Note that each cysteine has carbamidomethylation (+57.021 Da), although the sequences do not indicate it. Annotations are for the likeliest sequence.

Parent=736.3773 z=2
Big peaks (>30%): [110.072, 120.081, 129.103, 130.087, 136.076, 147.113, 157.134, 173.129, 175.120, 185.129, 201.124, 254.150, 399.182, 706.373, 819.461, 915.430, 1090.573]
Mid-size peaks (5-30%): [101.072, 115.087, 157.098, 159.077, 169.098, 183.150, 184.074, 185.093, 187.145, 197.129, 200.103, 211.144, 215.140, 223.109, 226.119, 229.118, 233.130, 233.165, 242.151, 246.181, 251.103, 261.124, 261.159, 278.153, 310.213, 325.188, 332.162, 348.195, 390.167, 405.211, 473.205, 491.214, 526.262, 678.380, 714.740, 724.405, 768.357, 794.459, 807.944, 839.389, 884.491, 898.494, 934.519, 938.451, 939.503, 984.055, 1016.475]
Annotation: 147.11 -> y1 +K, 278.15 -> y2 +M, 526.26 -> y4 +TF, 915.43 -> y7 +PYE, 1016.48 -> y8 +T, 185.13 -> b2 +AL, 242.15 -> b3 +G, 129.10 -> y1-H2O, 130.09 -> y1-NH3, 261.12 -> y2-NH3, 325.19 -> b4-H2O, 157.13 -> a2, 390.17 -> PYE internal, 491.21 -> TPYE internal, 120.08 -> imm. F, 136.08 -> imm. Y
Plausible peptides:
1) ALGTLTPYETFMK	almost certain, 99%
Elemental formula: C68H106N14O20S
Precursor mass error: -1.9 ppm
Explained intensity: 41%
Cleavages seen: 7 of 12
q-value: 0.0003
Species: Neurospora crassa
Order not fixed by the main ion series: A1-L2, T4-L5, P7-E9, T10-F11

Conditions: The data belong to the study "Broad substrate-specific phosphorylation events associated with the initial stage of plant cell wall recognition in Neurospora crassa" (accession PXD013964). Sample origin: Neurospora crassa. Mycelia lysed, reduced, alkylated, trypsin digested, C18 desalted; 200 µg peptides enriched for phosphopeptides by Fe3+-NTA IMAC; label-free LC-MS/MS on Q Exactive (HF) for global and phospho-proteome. Sample details: strain: FGSC 2489; genotype: wild type; medium: Vogel's salts, pre-grown on 2% sucrose; treatment: D-xylose; dose: 2 mM; time: 2 minute. Proteolytic enzyme: trypsin.